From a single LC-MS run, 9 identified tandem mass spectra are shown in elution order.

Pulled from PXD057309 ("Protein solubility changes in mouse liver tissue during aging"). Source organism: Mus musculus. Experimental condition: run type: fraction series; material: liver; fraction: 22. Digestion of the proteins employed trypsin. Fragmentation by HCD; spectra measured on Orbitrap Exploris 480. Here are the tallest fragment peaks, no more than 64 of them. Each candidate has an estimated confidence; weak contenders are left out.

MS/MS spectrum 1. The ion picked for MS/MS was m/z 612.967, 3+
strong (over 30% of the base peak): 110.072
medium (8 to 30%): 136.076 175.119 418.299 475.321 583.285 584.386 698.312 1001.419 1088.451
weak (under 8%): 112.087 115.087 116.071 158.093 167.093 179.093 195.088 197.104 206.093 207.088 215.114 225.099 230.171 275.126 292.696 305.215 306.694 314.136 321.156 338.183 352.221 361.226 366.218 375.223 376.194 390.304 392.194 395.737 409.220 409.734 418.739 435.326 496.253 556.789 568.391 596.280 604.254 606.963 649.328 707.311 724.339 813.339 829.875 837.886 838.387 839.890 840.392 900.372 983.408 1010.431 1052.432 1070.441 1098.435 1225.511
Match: (tmtpro)-IGHHSTSDDSSAYR
Confidence: 99%
Chemical formula: C70[13C]7H118N22[15N]2O28; Taxon: Mus musculus; Order taken from the database: none
Matched peaks:
  175.119 y1
  338.183 y2
  409.220 y3
  496.253 y4
  583.285 y5
  698.312 y6
  813.339 y7
  900.372 y8
  1001.419 y9
  1088.451 y10
  1225.511 y11
  418.299 b1
  475.321 b2
  306.694 b3^2+
  375.223 b4^2+
  418.739 b5^2+
  158.093 y1-17
  321.156 y2-17
  392.194 y3-17
  983.408 y9-18
  1070.441 y10-18
  604.254 y11-18^2+
  366.218 b4-18^2+
  409.734 b5-18^2+
  390.304 a1
  584.386 a3
  606.963 prec-18^3+
  167.093 GH-28 internal
  195.088 GH internal
  197.104 HS-28 internal
  207.088 HS-18 internal
  225.099 HS internal
  275.126 HH internal
  110.072 immonium H
  112.087 immonium R-17
  136.076 immonium Y
  305.215 whole tag

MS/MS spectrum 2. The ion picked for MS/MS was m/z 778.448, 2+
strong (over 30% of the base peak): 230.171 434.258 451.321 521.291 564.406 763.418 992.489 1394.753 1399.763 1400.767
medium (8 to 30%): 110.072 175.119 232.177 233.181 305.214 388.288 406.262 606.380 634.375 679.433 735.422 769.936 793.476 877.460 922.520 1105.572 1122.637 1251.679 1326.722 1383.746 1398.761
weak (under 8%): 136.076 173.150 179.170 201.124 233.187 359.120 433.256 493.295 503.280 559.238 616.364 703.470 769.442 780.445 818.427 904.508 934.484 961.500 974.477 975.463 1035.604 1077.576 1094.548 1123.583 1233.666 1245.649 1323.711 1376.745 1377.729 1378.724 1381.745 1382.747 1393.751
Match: (tmtpro)-ESLENDLK(tmtpro)
Confidence: 99%
Chemical formula: C55[13C]14H116N12[15N]4O23; Taxon: Mus musculus; Order taken from the database: none
Matched peaks:
  451.321 y1
  564.406 y2
  679.433 y3
  793.476 y4
  922.520 y5
  1035.604 y6
  1122.637 y7
  434.258 b1
  521.291 b2
  634.375 b3
  763.418 b4
  877.460 b5
  992.489 b6
  1105.572 b7
  904.508 y5-18
  503.280 b2-18
  616.364 b3-18
  974.477 b6-18
  975.463 b6-17
  406.262 a1
  493.295 a2
  606.380 a3
  735.422 a4
  1077.576 a7
  769.442 prec-18^2+
  769.936 prec-17^2+
  201.124 SL internal
  359.120 END internal
  305.214 whole tag

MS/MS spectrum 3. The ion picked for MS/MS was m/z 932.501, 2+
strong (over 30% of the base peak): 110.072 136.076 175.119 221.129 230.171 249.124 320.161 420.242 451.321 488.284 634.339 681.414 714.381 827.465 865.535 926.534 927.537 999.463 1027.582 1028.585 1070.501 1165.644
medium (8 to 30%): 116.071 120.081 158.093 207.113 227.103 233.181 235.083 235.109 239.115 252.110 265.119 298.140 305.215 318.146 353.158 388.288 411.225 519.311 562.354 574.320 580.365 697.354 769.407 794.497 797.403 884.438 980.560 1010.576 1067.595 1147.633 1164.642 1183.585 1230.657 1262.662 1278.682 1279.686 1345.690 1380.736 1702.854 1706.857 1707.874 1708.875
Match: (tmtpro)-DVDYSDALTEK(tmtpro)
Confidence: 99%
Chemical formula: C69[13C]14H132N14[15N]4O29; Taxon: Mus musculus; Order taken from the database: none
Matched peaks:
  451.321 y1
  580.365 y2
  681.414 y3
  794.497 y4
  865.535 y5
  980.560 y6
  1067.595 y7
  1230.657 y8
  1345.690 y9
  420.242 b1
  519.311 b2
  634.339 b3
  797.403 b4
  884.438 b5
  999.463 b6
  1070.501 b7
  1183.585 b8
  562.354 y2-18
  769.407 a4
  136.076 immonium Y
  305.215 whole tag

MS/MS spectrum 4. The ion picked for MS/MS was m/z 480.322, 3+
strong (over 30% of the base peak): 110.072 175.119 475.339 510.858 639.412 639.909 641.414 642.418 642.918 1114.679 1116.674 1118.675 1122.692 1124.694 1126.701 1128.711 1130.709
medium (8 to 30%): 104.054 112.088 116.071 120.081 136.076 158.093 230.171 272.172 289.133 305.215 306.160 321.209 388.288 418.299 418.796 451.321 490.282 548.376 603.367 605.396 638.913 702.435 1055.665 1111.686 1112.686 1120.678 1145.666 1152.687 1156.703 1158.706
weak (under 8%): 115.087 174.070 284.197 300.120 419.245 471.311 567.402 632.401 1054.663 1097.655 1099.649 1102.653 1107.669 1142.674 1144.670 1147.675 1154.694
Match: (tmtpro)-K(tmtpro)VLAIMR
Confidence: 99%
Chemical formula: C53[13C]14H121N13[15N]4O14S; Taxon: Mus musculus; Order taken from the database: none
Matched peaks:
  175.119 y1
  306.160 y2
  419.245 y3
  490.282 y4
  603.367 y5
  702.435 y6
  418.796 b2^2+
  475.339 b3^2+
  510.858 b4^2+
  567.402 b5^2+
  158.093 y1-17
  289.133 y2-17
  284.197 VLA internal
  104.054 immonium M
  112.088 immonium R-17
  305.215 whole tag

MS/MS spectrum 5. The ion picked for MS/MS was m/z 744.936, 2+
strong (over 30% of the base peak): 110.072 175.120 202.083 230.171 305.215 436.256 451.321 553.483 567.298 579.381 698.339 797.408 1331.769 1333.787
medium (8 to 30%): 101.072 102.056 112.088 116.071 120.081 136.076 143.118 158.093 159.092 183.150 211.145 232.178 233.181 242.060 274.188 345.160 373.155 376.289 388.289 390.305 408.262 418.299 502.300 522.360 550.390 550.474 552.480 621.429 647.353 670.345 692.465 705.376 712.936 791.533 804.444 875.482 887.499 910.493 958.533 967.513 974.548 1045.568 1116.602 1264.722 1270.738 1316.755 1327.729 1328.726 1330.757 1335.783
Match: (tmtpro)-MMMVLGAK(tmtpro)
Confidence: 99%
Chemical formula: C53[13C]14H119N11[15N]4O15S3; Taxon: Mus musculus; Order taken from the database: none
Matched peaks:
  451.321 y1
  522.360 y2
  579.381 y3
  692.465 y4
  791.533 y5
  436.256 b1
  567.298 b2
  698.339 b3
  797.408 b4
  910.493 b5
  967.513 b6
  408.262 a1
  670.345 a3
  305.215 whole tag

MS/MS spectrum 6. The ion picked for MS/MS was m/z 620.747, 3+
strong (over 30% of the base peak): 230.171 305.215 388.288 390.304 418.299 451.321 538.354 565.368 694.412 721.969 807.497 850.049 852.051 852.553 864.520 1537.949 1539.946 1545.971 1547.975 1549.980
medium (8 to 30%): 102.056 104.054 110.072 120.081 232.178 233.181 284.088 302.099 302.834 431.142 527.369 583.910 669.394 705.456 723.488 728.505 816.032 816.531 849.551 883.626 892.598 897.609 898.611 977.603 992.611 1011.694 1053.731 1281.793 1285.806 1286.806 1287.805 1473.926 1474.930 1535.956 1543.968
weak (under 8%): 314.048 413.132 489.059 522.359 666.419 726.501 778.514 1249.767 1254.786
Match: (tmtpro)-IFELGLK(tmtpro)K(tmtpro)
Confidence: 99%
Chemical formula: C70[13C]21H153N13[15N]6O20; Order taken from the database: none
Matched peaks:
  451.321 y1
  883.626 y2
  1053.731 y4
  527.369 y4^2+
  583.910 y5^2+
  721.969 y7^2+
  418.299 b1
  565.368 b2
  694.412 b3
  807.497 b4
  864.520 b5
  977.603 b6
  705.456 b7^2+
  390.304 a1
  666.419 a3
  102.056 immonium E
  120.081 immonium F
  305.215 whole tag

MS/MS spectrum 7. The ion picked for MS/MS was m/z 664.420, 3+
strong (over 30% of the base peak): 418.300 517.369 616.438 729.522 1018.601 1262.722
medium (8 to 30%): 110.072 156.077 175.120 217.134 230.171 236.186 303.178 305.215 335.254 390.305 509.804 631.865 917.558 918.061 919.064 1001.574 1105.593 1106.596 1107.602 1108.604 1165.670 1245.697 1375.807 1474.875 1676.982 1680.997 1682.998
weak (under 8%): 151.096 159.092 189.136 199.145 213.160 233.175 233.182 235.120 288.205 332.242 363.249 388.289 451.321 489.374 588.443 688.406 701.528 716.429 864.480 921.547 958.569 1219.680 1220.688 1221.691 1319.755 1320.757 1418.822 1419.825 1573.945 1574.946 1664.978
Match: (tmtpro)-LVVLPFPGK(tmtpro)EQR
Confidence: 99%
Chemical formula: C81[13C]14H157N19[15N]4O22; Taxon: Mus musculus; Order taken from the database: G8-E10
Matched peaks:
  175.120 y1
  303.178 y2
  921.547 y5
  1018.601 y6
  509.804 y6^2+
  1165.670 y7
  1262.722 y8
  631.865 y8^2+
  1375.807 y9
  688.406 y9^2+
  1474.875 y10
  1573.945 y11
  418.300 b1
  517.369 b2
  616.438 b3
  729.522 b4
  1001.574 y6-17
  1245.697 y8-17
  390.305 a1
  489.374 a2
  588.443 a3
  701.528 a4
  199.145 VV internal
  213.160 VL internal
  716.429 PGK(tmtpro)E internal
  305.215 whole tag
  1574.946 y11 isotope

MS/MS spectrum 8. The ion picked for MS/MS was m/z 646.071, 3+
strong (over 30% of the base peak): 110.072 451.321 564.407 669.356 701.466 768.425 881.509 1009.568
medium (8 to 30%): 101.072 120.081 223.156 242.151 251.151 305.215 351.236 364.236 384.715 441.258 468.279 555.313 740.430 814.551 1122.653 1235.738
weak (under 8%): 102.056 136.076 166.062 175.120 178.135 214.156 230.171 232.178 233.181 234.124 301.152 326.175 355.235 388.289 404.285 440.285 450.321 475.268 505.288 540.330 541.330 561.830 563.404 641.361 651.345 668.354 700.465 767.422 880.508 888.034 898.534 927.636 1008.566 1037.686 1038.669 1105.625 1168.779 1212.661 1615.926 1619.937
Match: (tmtpro)-YSNVIQLLHIK(tmtpro)
Confidence: 99%
Chemical formula: C78[13C]14H152N18[15N]4O22; Taxon: Mus musculus; Order taken from the database: none
Matched peaks:
  451.321 y1
  564.407 y2
  701.466 y3
  351.236 y3^2+
  814.551 y4
  927.636 y5
  1168.779 y7
  468.279 b1
  555.313 b2
  669.356 b3
  768.425 b4
  881.509 b5
  1009.568 b6
  1122.653 b7
  1235.738 b8
  1038.669 y6-17
  651.345 b3-18
  1105.625 b7-17
  440.285 a1
  641.361 a3
  740.430 a4
  214.156 IQ-28 internal
  223.156 LH-28 internal
  242.151 IQ internal
  251.151 LH internal
  301.152 SNV internal
  355.235 IQL internal
  364.236 LLH internal
  101.072 immonium Q
  110.072 immonium H
  136.076 immonium Y
  305.215 whole tag

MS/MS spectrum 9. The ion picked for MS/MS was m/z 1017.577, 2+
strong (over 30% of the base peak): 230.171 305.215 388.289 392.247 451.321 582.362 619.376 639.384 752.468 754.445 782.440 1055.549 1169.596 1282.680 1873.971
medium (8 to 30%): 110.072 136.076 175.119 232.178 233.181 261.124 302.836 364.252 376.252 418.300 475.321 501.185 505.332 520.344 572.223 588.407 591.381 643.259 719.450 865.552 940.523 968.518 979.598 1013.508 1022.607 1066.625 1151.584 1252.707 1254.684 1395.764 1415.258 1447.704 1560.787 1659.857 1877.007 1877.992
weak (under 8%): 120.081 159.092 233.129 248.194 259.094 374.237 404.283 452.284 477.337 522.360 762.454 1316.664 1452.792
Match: (tmtpro)-SLNYWSNLLGMK(tmtpro)
Confidence: 99%
Chemical formula: C81[13C]14H150N18[15N]4O24S; Taxon: Mus musculus; Order taken from the database: none
Matched peaks:
  451.321 y1
  582.362 y2
  639.384 y3
  752.468 y4
  865.552 y5
  979.598 y6
  1066.625 y7
  1252.707 y8
  392.247 b1
  505.332 b2
  619.376 b3
  782.440 b4
  968.518 b5
  1055.549 b6
  1169.596 b7
  1282.680 b8
  1395.764 b9
  1452.792 b10
  1151.584 b7-18
  364.252 a1
  477.337 a2
  591.381 a3
  754.445 a4
  940.523 a5
  1254.684 a8
  136.076 immonium Y
  159.092 immonium W
  305.215 whole tag
Looks chimeric with: (tmtpro)-AVIMFGVPYVYTQSR, 2+, precursor 1018.06. Ions: y1 175.119, b2 475.321, b3 588.407, b4 719.450, y8 1013.508, b7 1022.607, y11 1316.664, y12 1447.704, y13 1560.787, y14 1659.857